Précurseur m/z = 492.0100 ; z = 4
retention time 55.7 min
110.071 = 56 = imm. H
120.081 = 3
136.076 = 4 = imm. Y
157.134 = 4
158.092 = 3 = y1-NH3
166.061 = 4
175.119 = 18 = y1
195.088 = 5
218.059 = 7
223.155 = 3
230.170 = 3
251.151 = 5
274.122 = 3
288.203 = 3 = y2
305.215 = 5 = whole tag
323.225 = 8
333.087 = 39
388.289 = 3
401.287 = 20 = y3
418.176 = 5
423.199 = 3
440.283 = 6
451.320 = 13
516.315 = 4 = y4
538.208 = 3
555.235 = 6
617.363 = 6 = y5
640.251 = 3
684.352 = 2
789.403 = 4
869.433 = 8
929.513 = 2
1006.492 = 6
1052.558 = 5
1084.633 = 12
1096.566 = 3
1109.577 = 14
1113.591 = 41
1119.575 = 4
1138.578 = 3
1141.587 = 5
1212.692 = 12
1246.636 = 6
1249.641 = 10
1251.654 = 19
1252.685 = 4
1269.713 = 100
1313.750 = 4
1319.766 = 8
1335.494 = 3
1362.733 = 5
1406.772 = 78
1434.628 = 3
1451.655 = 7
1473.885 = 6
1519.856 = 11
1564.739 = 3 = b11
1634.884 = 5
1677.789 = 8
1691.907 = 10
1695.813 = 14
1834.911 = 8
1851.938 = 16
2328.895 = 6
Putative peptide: (tmtpro)-IC(cam)GDIHGQYTDLLR
Probability correct: 0.90
Modifications: a TMTpro tag on the N-terminus and carbamidomethylation on C2
Chemical formula: C79[13C]7H138N22[15N]2O26S
Theoretical neutral mass: 1964.0110 Da
Error: -0.1 ppm
Intensity explained: 17%
Backbone bonds with an ion: 5 of 13
Neutral mass: 1964.011 Da

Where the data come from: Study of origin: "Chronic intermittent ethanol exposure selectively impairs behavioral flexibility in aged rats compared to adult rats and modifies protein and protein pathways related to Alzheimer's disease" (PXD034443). The analysed material came from Rattus norvegicus. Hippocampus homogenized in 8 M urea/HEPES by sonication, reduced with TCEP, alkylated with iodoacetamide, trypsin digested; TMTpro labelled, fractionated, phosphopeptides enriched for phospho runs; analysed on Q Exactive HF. Conditions of this sample: material: hippocampus; time: young adult (8 weeks old at start); tmt mix: ethanol gavage and water gavage rats; fraction: 2. The digest was prepared with trypsin. Analysis was carried out on Q Exactive HF.